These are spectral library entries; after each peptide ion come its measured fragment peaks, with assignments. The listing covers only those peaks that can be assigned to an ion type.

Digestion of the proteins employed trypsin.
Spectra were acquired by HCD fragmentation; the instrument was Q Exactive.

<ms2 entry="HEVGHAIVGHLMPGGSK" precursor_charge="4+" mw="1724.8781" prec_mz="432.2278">
<mz>129.102 130.086 147.113 212.103 217.119 223.124 267.108 280.632 291.167 299.134 316.150 338.179 346.514 348.187 423.195 427.230 445.241 450.738 519.267 560.258 575.807 576.285 689.365 843.448 900.463</mz>
<height>0.427 0.179 0.151 0.117 0.169 0.146 0.115 0.332 0.058 0.140 0.229 0.107 0.190 0.126 0.175 0.097 1.000 0.225 0.512 0.091 0.152 0.223 0.054 0.055 0.271</height>
<ann>"y1-H2O" "y1-NH3" "y1" "b4++" "y2-NH3" "y5++" "b2" "b5++" "y3" "internal-PGGS" "b6++" "a3" "b10+++" "y4" "b4" "y5-H2O" "y5" "b9++" "b10++" "b5" "b11++" "y6" "y7" "b8" "b9"</ann>
</ms2>
Reliability: 0.99